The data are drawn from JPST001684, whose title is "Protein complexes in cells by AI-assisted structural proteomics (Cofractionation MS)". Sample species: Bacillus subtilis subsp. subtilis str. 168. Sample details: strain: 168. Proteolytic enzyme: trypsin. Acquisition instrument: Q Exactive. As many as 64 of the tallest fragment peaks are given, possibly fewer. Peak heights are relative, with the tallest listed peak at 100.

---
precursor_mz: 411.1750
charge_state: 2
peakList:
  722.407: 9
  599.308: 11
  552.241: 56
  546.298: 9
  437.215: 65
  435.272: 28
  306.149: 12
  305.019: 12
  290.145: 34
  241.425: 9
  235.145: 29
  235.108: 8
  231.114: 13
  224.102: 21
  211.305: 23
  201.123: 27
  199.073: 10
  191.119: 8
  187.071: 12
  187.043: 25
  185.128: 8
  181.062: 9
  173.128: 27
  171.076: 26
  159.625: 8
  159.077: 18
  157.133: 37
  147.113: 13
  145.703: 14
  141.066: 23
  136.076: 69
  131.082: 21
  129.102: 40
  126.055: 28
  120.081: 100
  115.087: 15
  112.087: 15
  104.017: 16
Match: [Gln->pyro-Glu]-QSADFDR
Est. probability: 95%
Modifications: cyclisation to pyroglutamate on the N-terminus | Elemental formula: C34H48N10O14 | Calculated mass: 820.3351 Da | Mass error: +0.4 ppm | Share of listed intensity explained: 35% | Backbone bonds with an ion: 4 of 6 | Protein: Ribose import binding protein RbsB (rbsB, P36949) | Protein's organism: Bacillus subtilis | Observed mass: 820.335 Da | Residues whose order the peaks leave open: Q1-S2, D6-R7
Assigned peaks: {"112.087": "Imm-R-17", "120.081": "Imm-F", "171.076": "a2", "181.062": "b2-18", "199.073": "b2", "290.145": "y2", "437.215": "y3", "552.241": "y4"}